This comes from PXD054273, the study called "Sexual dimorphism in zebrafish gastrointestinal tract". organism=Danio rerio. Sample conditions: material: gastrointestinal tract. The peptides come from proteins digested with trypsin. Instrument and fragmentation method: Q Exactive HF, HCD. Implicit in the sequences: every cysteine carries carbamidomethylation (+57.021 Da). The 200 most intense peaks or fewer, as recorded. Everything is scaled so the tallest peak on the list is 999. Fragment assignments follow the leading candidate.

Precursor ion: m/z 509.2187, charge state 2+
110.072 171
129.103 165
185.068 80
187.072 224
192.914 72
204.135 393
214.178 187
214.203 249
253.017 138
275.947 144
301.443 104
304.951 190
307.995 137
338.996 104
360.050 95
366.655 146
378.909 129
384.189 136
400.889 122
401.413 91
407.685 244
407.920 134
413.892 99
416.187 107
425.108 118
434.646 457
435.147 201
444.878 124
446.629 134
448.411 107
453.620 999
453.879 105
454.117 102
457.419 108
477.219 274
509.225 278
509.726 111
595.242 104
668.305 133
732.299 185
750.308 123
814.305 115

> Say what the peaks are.
mz,ion
204.135,y2 +GK
595.242,y5 +M[Oxidation]ED
732.299,y6 +H
366.655,y6²⁺
416.187,y7²⁺ +V
187.072,b2 +GE
814.305,b7
129.103,y1-H2O
668.305,y6-CH4SO
384.189,y7-CH4SO²⁺
750.308,b7-CH4SO
477.219,precursor-CH4SO²⁺
110.072,Imm-H

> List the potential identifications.
  GEVHM[Oxidation]EDGK, 0.99